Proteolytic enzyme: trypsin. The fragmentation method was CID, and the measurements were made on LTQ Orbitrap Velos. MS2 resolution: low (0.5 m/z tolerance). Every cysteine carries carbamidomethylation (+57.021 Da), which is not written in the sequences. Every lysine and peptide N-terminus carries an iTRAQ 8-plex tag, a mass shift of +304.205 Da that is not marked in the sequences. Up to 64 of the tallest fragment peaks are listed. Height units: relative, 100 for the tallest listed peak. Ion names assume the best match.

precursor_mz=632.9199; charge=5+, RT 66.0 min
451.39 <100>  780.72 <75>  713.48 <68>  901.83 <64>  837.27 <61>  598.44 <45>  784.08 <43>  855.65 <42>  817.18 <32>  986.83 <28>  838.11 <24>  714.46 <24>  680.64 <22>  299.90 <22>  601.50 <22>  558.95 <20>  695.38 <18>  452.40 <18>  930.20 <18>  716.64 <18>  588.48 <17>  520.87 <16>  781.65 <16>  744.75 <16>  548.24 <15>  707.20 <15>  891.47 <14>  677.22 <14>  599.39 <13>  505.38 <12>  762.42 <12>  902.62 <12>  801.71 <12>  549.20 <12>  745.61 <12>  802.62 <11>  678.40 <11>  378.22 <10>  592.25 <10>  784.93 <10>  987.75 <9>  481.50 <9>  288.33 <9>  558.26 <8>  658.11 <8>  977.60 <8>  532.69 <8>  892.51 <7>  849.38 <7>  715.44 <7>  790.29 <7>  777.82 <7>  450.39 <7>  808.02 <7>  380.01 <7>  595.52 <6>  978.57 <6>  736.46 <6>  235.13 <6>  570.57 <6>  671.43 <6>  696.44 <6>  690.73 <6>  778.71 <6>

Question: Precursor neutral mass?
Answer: Mass (neutral) 3159.563 Da, computed as (m/z − 1.00728) × 5.

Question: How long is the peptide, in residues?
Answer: It contains 23 residues.

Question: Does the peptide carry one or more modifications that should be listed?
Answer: Yes - oxidation on M10 and oxidation on M17.

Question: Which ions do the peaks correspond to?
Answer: 451.39 -> y1+ +K, 598.44 -> y2+ +F, 299.90 -> y2++, 713.48 -> y3+ +D, 595.52 -> y7++, 801.71 -> y11++, 505.38 -> b2+ +TV, 716.64 -> b11++, 780.72 -> b12++ +Q, 837.27 -> b13++ +I, 901.83 -> b14++ +E, 930.20 -> b15++ +G, 986.83 -> b16++ +L, 695.38 -> y3-H2O+, 977.60 -> b16-H2O++, 378.22 -> a1+, 452.40 -> y1+ isotope, 599.39 -> y2+ isotope, 714.46 -> y3+ isotope

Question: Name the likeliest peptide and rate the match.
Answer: TVLSANADHM[Oxidation]AQIEGLM[Oxidation]DDVDFK
Confidence: firm, 99%